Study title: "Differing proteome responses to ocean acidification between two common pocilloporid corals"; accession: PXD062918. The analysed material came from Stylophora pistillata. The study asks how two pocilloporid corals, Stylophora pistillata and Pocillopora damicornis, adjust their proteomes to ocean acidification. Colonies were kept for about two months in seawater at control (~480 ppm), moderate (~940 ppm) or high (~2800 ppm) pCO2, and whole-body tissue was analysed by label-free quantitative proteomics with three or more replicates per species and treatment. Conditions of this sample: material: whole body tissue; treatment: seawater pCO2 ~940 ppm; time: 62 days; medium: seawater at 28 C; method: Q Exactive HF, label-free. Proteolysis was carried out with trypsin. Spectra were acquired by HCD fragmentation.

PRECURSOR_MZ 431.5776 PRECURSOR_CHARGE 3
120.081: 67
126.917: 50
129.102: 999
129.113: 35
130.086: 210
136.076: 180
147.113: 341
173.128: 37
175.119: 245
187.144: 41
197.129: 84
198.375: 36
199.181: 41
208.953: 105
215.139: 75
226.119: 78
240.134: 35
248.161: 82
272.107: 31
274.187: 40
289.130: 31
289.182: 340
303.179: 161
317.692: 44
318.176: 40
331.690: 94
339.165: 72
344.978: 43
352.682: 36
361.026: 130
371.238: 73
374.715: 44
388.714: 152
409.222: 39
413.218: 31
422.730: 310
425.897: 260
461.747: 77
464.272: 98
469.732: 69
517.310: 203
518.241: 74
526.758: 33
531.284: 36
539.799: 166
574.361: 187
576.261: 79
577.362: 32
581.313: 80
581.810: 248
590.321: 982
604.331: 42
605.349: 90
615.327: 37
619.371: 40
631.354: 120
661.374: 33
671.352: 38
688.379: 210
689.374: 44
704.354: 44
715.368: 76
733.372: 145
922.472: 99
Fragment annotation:
y1 175.119
y2 274.187
y5 517.310
y6 631.354
y7 688.379
y8(2+) 413.218
y9 922.472
y9(2+) 461.747
y10(2+) 539.799
y11(2+) 590.321
b2 215.139
b3 371.238
b5 605.349
b5(2+) 303.179
b6(2+) 331.690
b7(2+) 388.714
y7-NH3 671.352
y10-NH3(2+) 531.284
y11-H2O(2+) 581.313
y11-NH3(2+) 581.810
b2-H2O 197.129
a2 187.144
precursor-NH3(3+) 425.897
immonium R 129.113
Proposed peptide: ITRPHGNSGVVR (confidence 0.99)
Mods: none | Chemical formula: C54H93N21O16 | Precursor error: +0.0 ppm | Matched intensity: 45% | Backbone bonds with an ion: 9 of 11 | Protein's organism: Stylophora pistillata | Neutral mass: 1291.711 Da | Stretches of unproven order: S8-V10